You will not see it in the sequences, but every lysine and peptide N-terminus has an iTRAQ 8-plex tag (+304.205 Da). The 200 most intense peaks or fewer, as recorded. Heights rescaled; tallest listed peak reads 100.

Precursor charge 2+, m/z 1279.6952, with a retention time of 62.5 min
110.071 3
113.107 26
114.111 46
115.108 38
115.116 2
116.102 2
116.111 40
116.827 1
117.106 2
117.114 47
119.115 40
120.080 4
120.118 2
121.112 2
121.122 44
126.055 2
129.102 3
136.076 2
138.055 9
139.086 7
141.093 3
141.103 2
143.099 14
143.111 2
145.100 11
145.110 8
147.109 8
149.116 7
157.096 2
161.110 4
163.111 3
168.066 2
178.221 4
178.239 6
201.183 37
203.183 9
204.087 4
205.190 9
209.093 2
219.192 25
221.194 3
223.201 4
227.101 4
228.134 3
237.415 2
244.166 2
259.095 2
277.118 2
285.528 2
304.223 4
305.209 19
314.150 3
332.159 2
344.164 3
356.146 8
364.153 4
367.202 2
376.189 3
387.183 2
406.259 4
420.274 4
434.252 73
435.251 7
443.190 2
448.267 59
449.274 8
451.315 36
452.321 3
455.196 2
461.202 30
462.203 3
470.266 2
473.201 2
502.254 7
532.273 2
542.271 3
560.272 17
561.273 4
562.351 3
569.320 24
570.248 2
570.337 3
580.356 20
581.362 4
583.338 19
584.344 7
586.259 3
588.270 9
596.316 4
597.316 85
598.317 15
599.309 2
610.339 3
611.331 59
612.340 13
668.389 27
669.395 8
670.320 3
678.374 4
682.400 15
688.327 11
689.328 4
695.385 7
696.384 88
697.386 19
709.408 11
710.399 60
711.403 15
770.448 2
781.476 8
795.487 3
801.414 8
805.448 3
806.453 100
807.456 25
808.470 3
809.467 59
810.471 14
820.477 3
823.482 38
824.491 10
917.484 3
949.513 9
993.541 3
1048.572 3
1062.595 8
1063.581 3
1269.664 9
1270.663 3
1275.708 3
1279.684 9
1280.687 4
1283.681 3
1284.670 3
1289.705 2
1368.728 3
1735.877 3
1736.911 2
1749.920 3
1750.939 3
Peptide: EYVLPSFEVQLE[+14.0157]PEEK
Confidence: good
Modified residues: methylation on E12
Formula: C104[13C]14H184N24[15N]2O36
Error: -0.7 ppm
Matched intensity: 63%
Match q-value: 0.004
Protein: Complement C3 (C3, Q2UVX4)
Organism: Bos taurus
Residues whose order the peaks leave open: P5-S6, F7-E8
Ion assignments:
451.32: y1
580.36: y2
709.41: y3
806.45: y4
949.51: y5
1062.60: y6
1289.71: y8
1749.92: y12
434.25: b1
597.32: b2
696.38: b3
809.47: b4
993.54: b6
1269.66: b8
1368.73: b9
562.35: y2-H2O
678.37: b3-H2O
1735.88: b12-NH3
406.26: a1
569.32: a2
668.39: a3
781.48: a4
1279.68: parent++
209.09: internal-PE-H2O
227.10: internal-PE
228.13: internal-VQ
277.12: internal-FE
314.15: internal-PSF-H2O
332.16: internal-PSF
356.15: internal-PEE
461.20: internal-PSFE
560.27: internal-PSFEV
688.33: internal-PSFEVQ
136.08: Imm-Y
305.21: cleaved tag
113.11: reporter
114.11: reporter
115.11: reporter
115.12: reporter
116.10: reporter
116.11: reporter
117.11: reporter
117.11: reporter
119.12: reporter
120.12: reporter
121.11: reporter
121.12: reporter
435.25: b1 isotope
452.32: y1 isotope
462.20: internal-PSFE isotope
561.27: internal-PSFEV isotope
581.36: y2 isotope
598.32: b2 isotope
669.40: a3 isotope
689.33: internal-PSFEVQ isotope
697.39: b3 isotope
807.46: y4 isotope
810.47: b4 isotope
1270.66: b8 isotope

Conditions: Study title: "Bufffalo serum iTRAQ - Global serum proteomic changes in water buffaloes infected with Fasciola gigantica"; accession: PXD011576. The sample comes from Bos taurus. The sample: material: serum; extract: abundant protein depletion (ProteoMiner), tryptic peptides. The sample was digested using trypsin. Note that the data were acquired on LTQ Orbitrap with HCD fragmentation.